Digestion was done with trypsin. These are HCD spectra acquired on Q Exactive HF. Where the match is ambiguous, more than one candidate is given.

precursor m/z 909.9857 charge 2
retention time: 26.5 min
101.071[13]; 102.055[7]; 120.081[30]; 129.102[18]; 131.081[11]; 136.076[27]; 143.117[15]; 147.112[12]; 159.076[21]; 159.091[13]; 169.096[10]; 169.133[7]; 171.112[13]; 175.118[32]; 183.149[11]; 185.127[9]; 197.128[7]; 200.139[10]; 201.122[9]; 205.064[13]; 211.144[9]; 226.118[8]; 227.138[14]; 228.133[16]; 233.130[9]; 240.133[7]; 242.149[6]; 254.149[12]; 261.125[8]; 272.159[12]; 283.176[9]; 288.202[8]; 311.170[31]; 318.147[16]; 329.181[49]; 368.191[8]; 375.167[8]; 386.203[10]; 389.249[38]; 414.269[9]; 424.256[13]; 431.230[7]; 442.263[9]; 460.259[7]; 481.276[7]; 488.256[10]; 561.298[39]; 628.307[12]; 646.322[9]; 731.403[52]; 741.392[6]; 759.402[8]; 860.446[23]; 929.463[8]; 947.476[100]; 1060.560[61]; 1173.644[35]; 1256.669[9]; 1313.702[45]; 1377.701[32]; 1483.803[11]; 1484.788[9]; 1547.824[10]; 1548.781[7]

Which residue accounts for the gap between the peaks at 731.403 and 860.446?
Difference 129.043, in line with glutamate (E) (residue mass 129.043).

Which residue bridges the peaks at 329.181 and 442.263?
The gap equals 113.082 and corresponds to leucine or isoleucine (L/I), which has a residue mass of 113.084.

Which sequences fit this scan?
  SAIGLGM[+15.9949]LLSEGIGDTLR 0.99

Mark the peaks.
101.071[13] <unassigned>; 102.055[7] <imm(E)>; 120.081[30] <unassigned>; 129.102[18] <unassigned>; 131.081[11] <a_2>; 136.076[27] <unassigned>; 143.117[15] <int(IG-CO)>; 147.112[12] <unassigned>; 159.076[21] <b_2>; 159.091[13] <unassigned>; 169.096[10] <unassigned>; 169.133[7] <unassigned>; 171.112[13] <int(IG)>; 175.118[32] <y_1>; 183.149[11] <unassigned>; 185.127[9] <int(AI)>; 197.128[7] <unassigned>; 200.139[10] <unassigned>; 201.122[9] <int(LS)>; 205.064[13] <int(GM[+15.9949])>; 211.144[9] <unassigned>; 226.118[8] <unassigned>; 227.138[14] <unassigned>; 228.133[16] <int(GLG)>; 233.130[9] <int(M[+15.9949]L-CO)>; 240.133[7] <unassigned>; 242.149[6] <int(AIG)>; 254.149[12] <b_3-H2O>; 261.125[8] <int(M[+15.9949]L)>; 272.159[12] <b_3>; 283.176[9] <unassigned>; 288.202[8] <y_2>; 311.170[31] <b_4-H2O>; 318.147[16] <int(LGM[+15.9949])>; 329.181[49] <b_4>; 368.191[8] <unassigned>; 375.167[8] <int(GLGM[+15.9949])>; 386.203[10] <unassigned>; 389.249[38] <y_3>; 414.269[9] <a_5>; 424.256[13] <b_5-H2O>; 431.230[7] <int(LGM[+15.9949]L)>; 442.263[9] <b_5>; 460.259[7] <unassigned>; 481.276[7] <b_6-H2O>; 488.256[10] <unassigned>; 561.298[39] <y_5>; 628.307[12] <b_7-H2O>; 646.322[9] <b_7>; 731.403[52] <y_7>; 741.392[6] <b_8-H2O>; 759.402[8] <b_8>; 860.446[23] <y_8>; 929.463[8] <y_9-H2O>; 947.476[100] <y_9>; 1060.560[61] <y_10>; 1173.644[35] <y_11>; 1256.669[9] <unassigned>; 1313.702[45] <y_13-CH4SO>; 1377.701[32] <y_13>; 1483.803[11] <y_15-CH4SO>; 1484.788[9] <unassigned>; 1547.824[10] <unassigned>; 1548.781[7] <unassigned>

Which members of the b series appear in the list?
b2, b3, b4, b5, b7 and b8.

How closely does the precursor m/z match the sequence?
The computed m/z is 909.9851; the error is therefore +0.6 ppm.